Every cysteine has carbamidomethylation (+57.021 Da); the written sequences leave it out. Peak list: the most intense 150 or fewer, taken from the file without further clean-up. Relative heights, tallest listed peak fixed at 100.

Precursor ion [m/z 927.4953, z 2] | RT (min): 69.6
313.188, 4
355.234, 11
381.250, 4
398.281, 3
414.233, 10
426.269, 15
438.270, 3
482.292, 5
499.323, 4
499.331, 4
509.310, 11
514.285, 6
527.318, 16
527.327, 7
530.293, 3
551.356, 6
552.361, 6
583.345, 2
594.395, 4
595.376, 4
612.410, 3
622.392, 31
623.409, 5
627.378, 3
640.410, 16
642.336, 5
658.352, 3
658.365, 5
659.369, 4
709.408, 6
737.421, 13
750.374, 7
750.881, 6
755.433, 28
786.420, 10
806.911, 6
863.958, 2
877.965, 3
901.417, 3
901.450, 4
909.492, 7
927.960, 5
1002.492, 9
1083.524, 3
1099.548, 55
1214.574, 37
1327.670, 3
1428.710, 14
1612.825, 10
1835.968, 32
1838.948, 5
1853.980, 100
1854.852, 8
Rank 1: GALLATLDPTDQQNQLR [very strong]
Mods: none | Monoisotopic mass: 1852.9643 Da | Matched intensity: 72% | Cleavages seen: 10 of 16 | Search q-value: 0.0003 | Residues whose order the peaks leave open: G1-L3, Q13-R17
Matched peaks:
precursor	1853.980
y9	1099.548
y10	1214.574
b7-H2O	622.392
b8	755.433
b6	527.318
b7	640.410
b5	426.269
y12	1428.710
b8-H2O	737.421
b6-H2O	509.310
b4	355.234
y14	1612.825
y6	786.420
y8	1002.492
y13(2+)	750.374
y13(2+) 13C	750.881
y14(2+)	806.911
y5	658.365
a6	499.323
y5 13C	659.369
y7	901.450
y11	1327.670
a7	612.410

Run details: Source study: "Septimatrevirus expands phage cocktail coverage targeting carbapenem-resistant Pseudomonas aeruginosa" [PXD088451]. Enzyme: trypsin. Note that the instrument was timsTOF HT.